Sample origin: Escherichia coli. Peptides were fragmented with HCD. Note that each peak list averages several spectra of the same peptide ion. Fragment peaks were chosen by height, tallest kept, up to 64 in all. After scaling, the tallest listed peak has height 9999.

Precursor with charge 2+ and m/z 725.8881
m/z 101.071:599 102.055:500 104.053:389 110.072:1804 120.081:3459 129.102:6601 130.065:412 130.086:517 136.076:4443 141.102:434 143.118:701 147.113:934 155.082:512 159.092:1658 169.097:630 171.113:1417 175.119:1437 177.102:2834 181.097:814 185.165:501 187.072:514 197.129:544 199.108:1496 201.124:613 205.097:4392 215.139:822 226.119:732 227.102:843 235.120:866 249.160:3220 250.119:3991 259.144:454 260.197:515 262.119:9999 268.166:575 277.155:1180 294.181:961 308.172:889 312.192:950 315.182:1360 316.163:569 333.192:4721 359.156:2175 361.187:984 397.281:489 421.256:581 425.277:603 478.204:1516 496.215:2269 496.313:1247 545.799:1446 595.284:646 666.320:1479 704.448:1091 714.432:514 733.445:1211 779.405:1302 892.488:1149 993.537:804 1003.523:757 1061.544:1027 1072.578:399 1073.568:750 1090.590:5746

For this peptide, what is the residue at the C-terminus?
Residue: asparagine (N).

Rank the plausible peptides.
GFGVPTLIAVHPEN
Confidence: 0.99

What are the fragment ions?
b3 = 262.119, y10 = 1090.590, a4 = 333.192, b2 = 205.097, imm F = 120.081, a2 = 177.102, y4 = 496.215, y3 = 359.156, imm H = 110.072, y4-H2O = 478.204, int. PT = 199.108, y6 = 666.320, y10++ = 545.799, int. AV = 171.113, y7 = 779.405, int. PTLIA = 496.313, y8 = 892.488, b4 = 361.187, int. PTL-H2O = 294.181, int. PTL = 312.192, int. AVH = 308.172, int. HP = 235.120, int. PE = 227.102, int. TL = 215.139, int. PT-H2O = 181.097, y9 = 993.537, y10-NH3 = 1073.568, int. AV-CO = 143.118, y5 = 595.284, int. PTLI = 425.277, int. IAVH = 421.256, int. VP = 197.129, imm E = 102.055, int. LIAV = 397.281, y10-H2O = 1072.578

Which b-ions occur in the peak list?
b2, b3 and b4.

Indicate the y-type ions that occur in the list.
y3, y4, y5, y6, y7, y8, y9 and y10.

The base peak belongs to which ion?
At m/z 262.119: b3, corresponding to the first 3 residues (GFG), charge 1+.